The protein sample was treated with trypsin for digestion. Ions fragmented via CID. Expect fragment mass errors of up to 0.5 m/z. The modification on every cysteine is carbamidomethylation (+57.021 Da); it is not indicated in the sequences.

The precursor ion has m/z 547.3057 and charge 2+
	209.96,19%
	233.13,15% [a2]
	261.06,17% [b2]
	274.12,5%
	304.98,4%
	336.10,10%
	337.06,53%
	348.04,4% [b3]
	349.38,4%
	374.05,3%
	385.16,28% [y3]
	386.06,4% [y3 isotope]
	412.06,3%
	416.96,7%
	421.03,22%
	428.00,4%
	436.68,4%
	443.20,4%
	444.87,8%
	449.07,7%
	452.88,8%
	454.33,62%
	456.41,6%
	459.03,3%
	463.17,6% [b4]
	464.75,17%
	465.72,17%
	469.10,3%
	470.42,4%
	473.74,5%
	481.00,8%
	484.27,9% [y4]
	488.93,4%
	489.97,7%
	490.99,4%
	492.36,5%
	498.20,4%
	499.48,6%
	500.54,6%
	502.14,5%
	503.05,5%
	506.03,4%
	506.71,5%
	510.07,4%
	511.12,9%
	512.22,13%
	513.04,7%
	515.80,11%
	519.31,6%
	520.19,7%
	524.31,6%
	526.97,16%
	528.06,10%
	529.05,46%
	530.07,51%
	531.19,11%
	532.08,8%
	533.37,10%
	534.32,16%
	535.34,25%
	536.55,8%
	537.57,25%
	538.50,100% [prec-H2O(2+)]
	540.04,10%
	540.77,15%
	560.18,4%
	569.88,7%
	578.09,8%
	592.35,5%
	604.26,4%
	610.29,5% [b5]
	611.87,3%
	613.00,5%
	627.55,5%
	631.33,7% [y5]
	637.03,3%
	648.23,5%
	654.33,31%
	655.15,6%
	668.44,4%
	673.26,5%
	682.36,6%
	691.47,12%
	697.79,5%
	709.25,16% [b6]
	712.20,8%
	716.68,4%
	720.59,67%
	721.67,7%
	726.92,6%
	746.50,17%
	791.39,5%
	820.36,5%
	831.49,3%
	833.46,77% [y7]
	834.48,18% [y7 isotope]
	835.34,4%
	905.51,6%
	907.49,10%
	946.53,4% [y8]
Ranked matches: {"FLSDFVPLR": 0.99}
Modifications: none
Formula: C53H80N12O13
Theoretical neutral mass: 1092.5968 Da
Error: +0.1 ppm